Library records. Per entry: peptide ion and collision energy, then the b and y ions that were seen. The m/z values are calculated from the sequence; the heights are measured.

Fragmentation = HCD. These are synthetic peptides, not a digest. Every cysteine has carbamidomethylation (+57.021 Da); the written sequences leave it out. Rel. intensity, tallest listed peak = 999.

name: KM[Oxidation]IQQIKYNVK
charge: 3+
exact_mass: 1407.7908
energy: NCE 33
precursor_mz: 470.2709
masses: [523.287, 651.382, 147.113, 764.466, 360.224, 517.280, 567.338, 246.181, 645.339, 758.423, 892.525, 640.855, 195.114, 389.222, 510.795, 582.316, 1020.584, 259.144, 525.294, 276.138, 326.195, 323.173, 631.850]
heights: [999, 974, 949, 375, 325, 325, 325, 300, 300, 300, 300, 275, 200, 200, 200, 175, 175, 125, 125, 100, 100, 75, 50]
assignment: ["y4", "y5", "y1", "y6", "y3", "b4", "y9++", "y2", "b5", "b6", "y7", "y10++", "b3++", "b3", "y8++", "b9++", "y8", "b4++", "b8++", "b2", "y5++", "b5++", "b10++"]

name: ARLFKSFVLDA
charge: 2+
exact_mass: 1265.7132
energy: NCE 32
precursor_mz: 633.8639
masses: [949.562, 589.340, 488.298, 850.493, 475.285, 205.082, 598.345, 531.827, 318.166, 425.750, 352.216, 703.425]
heights: [999, 819, 629, 609, 599, 480, 420, 410, 260, 250, 240, 240]
assignment: ["b8", "b10++", "b4", "b7", "b8++", "y2", "y10++", "b9++", "y3", "b7++", "b6++", "b6"]

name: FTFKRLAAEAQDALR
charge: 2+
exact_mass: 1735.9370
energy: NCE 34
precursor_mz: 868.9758
masses: [359.240, 175.119, 1378.711, 1057.564, 944.480, 673.363, 873.442, 689.859, 680.388, 1064.589, 249.123, 1562.833, 802.405, 607.336, 725.378, 474.267, 288.203, 935.546, 1263.684, 671.383, 1135.626]
heights: [999, 579, 420, 320, 290, 260, 170, 140, 120, 120, 100, 100, 90, 80, 70, 60, 50, 50, 50, 40, 40]
assignment: ["y3", "y1", "b12", "y10", "y9", "y6", "y8", "b12++", "b5", "b9", "b2", "b14", "y7", "y11++", "b13++", "y4", "y2", "b8", "b11", "y12++", "b10"]

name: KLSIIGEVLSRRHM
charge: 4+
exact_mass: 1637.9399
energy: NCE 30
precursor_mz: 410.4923
masses: [542.788, 442.302, 449.756, 514.277, 599.319, 400.221, 242.186, 329.218, 287.117]
heights: [999, 280, 140, 80, 80, 60, 20, 20, 10]
assignment: ["y9++", "b4", "y7++", "y8++", "y4", "y6++", "b2", "b3", "y2"]

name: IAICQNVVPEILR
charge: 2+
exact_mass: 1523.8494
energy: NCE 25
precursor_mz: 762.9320
masses: [627.382, 726.451, 614.329, 939.562, 1067.621, 898.482, 670.871, 1227.651, 825.519, 799.413, 185.128, 288.203, 298.213, 458.243, 586.302, 700.345, 175.119, 401.287, 1340.735, 530.330, 534.314, 706.390, 1237.661]
heights: [999, 509, 280, 240, 200, 180, 170, 170, 160, 140, 110, 60, 60, 60, 50, 50, 40, 40, 30, 20, 20, 20, 10]
assignment: ["y5", "y6", "y10++", "y8", "y9", "b8", "y11++", "y10", "y7", "b7", "b2", "y2", "b3", "b4", "b5", "b6", "y1", "y3", "y11", "y4", "y9++", "y12++", "b11"]

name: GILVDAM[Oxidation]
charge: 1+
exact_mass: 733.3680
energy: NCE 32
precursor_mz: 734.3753
masses: [451.186, 564.270, 284.197, 166.053, 171.113, 569.329]
heights: [999, 160, 90, 80, 80, 40]
assignment: ["y4", "y5", "b3", "y1", "b2", "b6"]

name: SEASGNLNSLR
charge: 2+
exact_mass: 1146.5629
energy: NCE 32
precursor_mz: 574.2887
masses: [217.082, 931.496, 860.458, 773.426, 489.278, 288.119, 602.362, 716.405, 175.119, 375.235, 288.203, 375.151, 430.733, 466.251, 659.299]
heights: [999, 789, 649, 460, 280, 220, 190, 150, 110, 110, 40, 30, 30, 30, 10]
assignment: ["b2", "y9", "y8", "y7", "y4", "b3", "y5", "y6", "y1", "y3", "y2", "b4", "y8++", "y9++", "b7"]